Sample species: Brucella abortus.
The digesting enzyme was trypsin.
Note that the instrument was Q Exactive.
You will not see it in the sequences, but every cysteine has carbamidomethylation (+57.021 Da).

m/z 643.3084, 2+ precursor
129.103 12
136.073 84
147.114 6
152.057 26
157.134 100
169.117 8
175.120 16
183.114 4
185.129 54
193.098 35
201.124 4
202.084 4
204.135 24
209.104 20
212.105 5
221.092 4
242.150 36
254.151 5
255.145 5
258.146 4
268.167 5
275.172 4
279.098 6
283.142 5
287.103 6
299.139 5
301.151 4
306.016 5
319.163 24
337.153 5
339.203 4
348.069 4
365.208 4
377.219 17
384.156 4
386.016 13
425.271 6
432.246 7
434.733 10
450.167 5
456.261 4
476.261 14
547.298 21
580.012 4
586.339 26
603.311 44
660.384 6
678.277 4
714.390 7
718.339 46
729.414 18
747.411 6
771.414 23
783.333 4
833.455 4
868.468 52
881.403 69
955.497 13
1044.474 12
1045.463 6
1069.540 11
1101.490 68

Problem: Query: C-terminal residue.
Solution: Lysine, written K.

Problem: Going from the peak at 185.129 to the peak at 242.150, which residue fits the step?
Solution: Gap of 57.021 observed, consistent with residue mass 57.021 for glycine (G).

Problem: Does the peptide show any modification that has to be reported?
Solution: No, none to report.

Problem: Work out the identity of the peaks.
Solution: {"y1-H2O": 129.103, "y1": 147.114, "a2": 157.134, "b2": 185.129, "GY-CO internal": 193.098, "y2": 204.135, "GY internal": 221.092, "b3": 242.150, "YD internal": 279.098, "y3-H2O": 301.151, "y3": 319.163, "GYY internal": 384.156, "y4": 432.246, "y6": 603.311, "y7": 718.339, "y8": 881.403, "y9": 1044.474, "y10": 1101.490}

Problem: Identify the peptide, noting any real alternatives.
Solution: ALGYYDGNIDGK
Certainty: 0.99
Close rivals: n/a
Probably co-isolated: HAPAVAISINSPGGAPVQSR (3+, m/z 643.68): y1 175.120, b2 209.104, b5 476.261, b6 547.298, b7 660.384, y7 714.390, y8 771.414, y9 868.468, y10 955.497, y11 1069.540